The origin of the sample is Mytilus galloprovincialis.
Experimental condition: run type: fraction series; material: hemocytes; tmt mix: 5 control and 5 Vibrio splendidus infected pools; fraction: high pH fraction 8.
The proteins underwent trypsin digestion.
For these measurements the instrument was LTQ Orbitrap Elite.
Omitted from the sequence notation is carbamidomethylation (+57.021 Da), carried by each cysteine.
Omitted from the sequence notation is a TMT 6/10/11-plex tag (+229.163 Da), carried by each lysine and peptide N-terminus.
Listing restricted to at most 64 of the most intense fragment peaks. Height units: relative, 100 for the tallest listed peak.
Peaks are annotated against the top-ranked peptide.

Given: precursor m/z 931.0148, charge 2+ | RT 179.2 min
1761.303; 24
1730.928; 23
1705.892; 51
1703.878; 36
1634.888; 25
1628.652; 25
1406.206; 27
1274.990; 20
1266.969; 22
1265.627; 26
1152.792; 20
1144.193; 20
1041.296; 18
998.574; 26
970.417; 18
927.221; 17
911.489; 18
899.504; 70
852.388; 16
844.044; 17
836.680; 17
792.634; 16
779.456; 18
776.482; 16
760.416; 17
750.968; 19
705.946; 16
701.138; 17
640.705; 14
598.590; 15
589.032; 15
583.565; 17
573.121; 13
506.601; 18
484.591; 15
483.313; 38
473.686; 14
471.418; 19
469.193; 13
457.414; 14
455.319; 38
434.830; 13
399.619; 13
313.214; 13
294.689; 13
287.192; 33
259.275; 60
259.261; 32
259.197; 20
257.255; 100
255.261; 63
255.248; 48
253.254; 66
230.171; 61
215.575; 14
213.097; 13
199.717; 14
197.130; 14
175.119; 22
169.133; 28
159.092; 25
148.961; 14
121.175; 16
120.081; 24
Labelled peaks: 175.119: y1; 1265.627: y10; 287.192: b1; 483.313: b3; 899.504: b7; 998.574: b8; 259.197: a1; 455.319: a3; 120.081: immonium F; 159.092: immonium W; 230.171: whole tag
Candidates, best first:
  GPVLSSEVLQWFNR [0.90]
Modified residues: only the fixed ones | Elemental formula: C83[13C]4H134N21[15N]O23 | Precursor error: +2.9 ppm | Intensity explained: 24% | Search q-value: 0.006 | Source protein: Alpha/beta hydrolase fold-3 domain-containing protein (MGAL_10B028443, A0A8B6FEK5) | Protein's organism: Mytilus galloprovincialis | Neutral mass: 1860.015 Da